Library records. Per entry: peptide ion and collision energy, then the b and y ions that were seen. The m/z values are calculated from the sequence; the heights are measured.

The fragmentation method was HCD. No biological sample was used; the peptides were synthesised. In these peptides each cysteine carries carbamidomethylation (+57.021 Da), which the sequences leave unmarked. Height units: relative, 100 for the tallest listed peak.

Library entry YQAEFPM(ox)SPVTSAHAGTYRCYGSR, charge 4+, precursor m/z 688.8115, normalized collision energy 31
175.119   27 "y1",
292.129   72 "b2",
363.166   22 "b3",
443.204   5 "y11^3",
492.209   10 "b4",
529.576   4 "y14^3",
560.254   6 "y9^2",
562.599   3 "y15^3",
594.950   20 "y16^3",
595.772   7 "y10^2",
623.960   7 "y17^3",
639.277   9 "b5",
642.266   4 "y5",
664.302   16 "y11^2",
672.972   2 "y18^3",
699.820   9 "y12^2",
705.323   100 "y19^3",
743.336   18 "y13^2",
754.346   27 "y20^3",
793.860   45 "y14^2",
843.394   21 "y15^2",
891.921   95 "y16^2",
935.437   76 "y17^2",
970.398   2 "b8",
1008.954   15 "y18^2",
1057.481   18 "y19^2"

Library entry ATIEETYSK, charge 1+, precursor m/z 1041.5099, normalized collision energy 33
147.113   11 "y1",
173.092   9 "b2",
234.145   42 "y2",
286.176   8 "b3",
397.208   80 "y3",
415.219   37 "b4",
498.256   100 "y4",
544.261   21 "b5",
627.298   95 "y5",
645.309   19 "b6",
756.341   40 "y6",
808.372   6 "b7",
869.425   15 "y7",
895.404   3 "b8",
970.473   4 "y8"

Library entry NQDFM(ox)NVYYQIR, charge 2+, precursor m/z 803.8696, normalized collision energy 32
175.119   22 "y1",
243.109   34 "b2",
288.203   15 "y2",
358.136   29 "b3",
416.262   25 "y3",
505.204   6 "b4",
579.325   43 "y4",
652.240   4 "b5",
742.388   100 "y5",
841.457   25 "y6",
865.351   3 "b7",
955.500   47 "y7",
1102.535   16 "y8",
1249.603   11 "y9",
1364.630   18 "y10"

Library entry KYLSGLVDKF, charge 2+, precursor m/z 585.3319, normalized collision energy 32
166.086   32 "y1",
292.166   32 "b2",
294.181   68 "y2",
405.250   39 "b3",
409.208   50 "y3",
492.282   14 "b4",
508.277   25 "y4",
549.303   14 "b5",
621.361   7 "y5",
662.387   57 "b6",
678.382   29 "y6",
761.456   64 "b7",
765.414   75 "y7",
876.483   93 "b8",
878.498   100 "y8",
1004.578   14 "b9",
1041.562   86 "y9"

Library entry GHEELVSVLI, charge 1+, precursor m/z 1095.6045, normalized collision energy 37
195.088   90 "b2",
324.130   80 "b3",
453.173   100 "b4",
566.257   54 "b5",
665.325   21 "b6",
752.357   13 "b7"

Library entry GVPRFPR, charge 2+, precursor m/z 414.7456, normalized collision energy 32
157.097   24 "b2",
175.119   33 "y1",
272.172   13 "y2",
327.690   1 "b6^2",
336.701   100 "y5^2",
386.235   4 "y6^2",
410.251   11 "b4",
419.240   29 "y3",
557.319   6 "b5",
575.341   4 "y4",
654.372   7 "b6",
672.394   43 "y5"

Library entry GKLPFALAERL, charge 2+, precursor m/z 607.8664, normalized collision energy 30
186.124   37 "b2",
288.203   2 "y2",
299.208   35 "b3",
410.240   1 "y7^2",
417.246   1 "y3",
458.766   27 "y8^2",
488.283   5 "y4",
515.308   11 "y9^2",
543.329   1 "b5",
579.356   2 "y10^2",
601.367   7 "y5",
614.366   1 "b6",
672.404   9 "y6",
819.472   8 "y7",
916.525   100 "y8",
1029.609   11 "y9"

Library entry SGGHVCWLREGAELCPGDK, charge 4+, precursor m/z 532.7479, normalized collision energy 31
147.113   11 "y1",
208.611   11 "y4^2",
262.140   8 "y2",
288.626   3 "y5^2",
319.161   16 "y3",
339.141   12 "b4",
416.214   85 "y4",
438.210   10 "b5",
527.256   4 "b9^2",
576.245   16 "y5",
591.777   1 "b10^2",
598.240   3 "b6",
620.288   18 "b11^2",
642.970   1 "y16^3",
655.807   34 "b12^2",
672.832   2 "y12^2",
680.984   7 "y18^3",
689.329   5 "y6",
720.328   100 "b13^2",
765.872   3 "y13^2",
776.870   15 "b14^2",
784.320   2 "b7",
845.887   3 "y14^2",
895.422   4 "y15^2",
897.404   3 "b8"

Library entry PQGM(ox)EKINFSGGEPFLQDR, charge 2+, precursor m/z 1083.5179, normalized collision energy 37
175.119   64 "y1",
226.119   40 "b2",
283.140   38 "b3",
290.146   9 "y2",
418.204   16 "y3",
430.175   16 "b4",
531.289   14 "y4",
559.218   6 "b5",
687.313   8 "b6",
775.410   92 "y6",
804.412   7 "y14^2",
961.474   10 "y8",
1018.495   36 "y9",
1105.527   61 "y10",
1252.596   48 "y11",
1366.639   100 "y12",
1479.723   57 "y13",
1607.818   10 "y14",
1940.917   6 "y17"

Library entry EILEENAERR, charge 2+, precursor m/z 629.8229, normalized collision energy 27
175.119   45 "y1",
243.134   54 "b2",
323.175   35 "y5^2",
331.220   100 "y2",
356.218   10 "b3",
387.696   55 "y6^2",
452.218   13 "y7^2",
485.261   9 "b4",
508.760   40 "y8^2",
531.300   4 "y4",
565.302   83 "y9^2",
614.303   7 "b5",
645.343   21 "y5",
774.385   9 "y6",
799.383   9 "b7",
903.428   11 "y7",
928.426   17 "b8",
1016.512   8 "y8",
1084.527   30 "b9"

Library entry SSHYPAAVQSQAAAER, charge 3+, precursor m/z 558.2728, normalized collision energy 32
175.119   14 "y1",
304.162   6 "y2",
312.130   21 "b3",
357.664   8 "b7^2",
366.685   2 "y7^2",
375.199   19 "y3",
407.198   8 "b8^2",
446.236   50 "y4",
471.227   6 "b9^2",
475.194   42 "b4",
514.743   5 "b10^2",
517.273   75 "y5",
572.246   2 "b5",
614.291   2 "b12^2",
643.283   17 "b6",
645.331   33 "y6",
714.321   87 "b7",
732.363   100 "y7",
813.389   40 "b8",
860.422   36 "y8",
941.448   7 "b9",
959.490   1 "y9"

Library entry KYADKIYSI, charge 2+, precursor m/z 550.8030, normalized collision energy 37
132.102   46 "y1",
219.134   100 "y2",
292.166   18 "b2",
363.203   14 "b3",
382.197   7 "y3",
478.230   96 "b4",
606.325   36 "b5",
623.376   7 "y5",
719.409   18 "b6",
738.403   4 "y6",
809.440   18 "y7",
882.472   7 "b7",
972.504   7 "y8"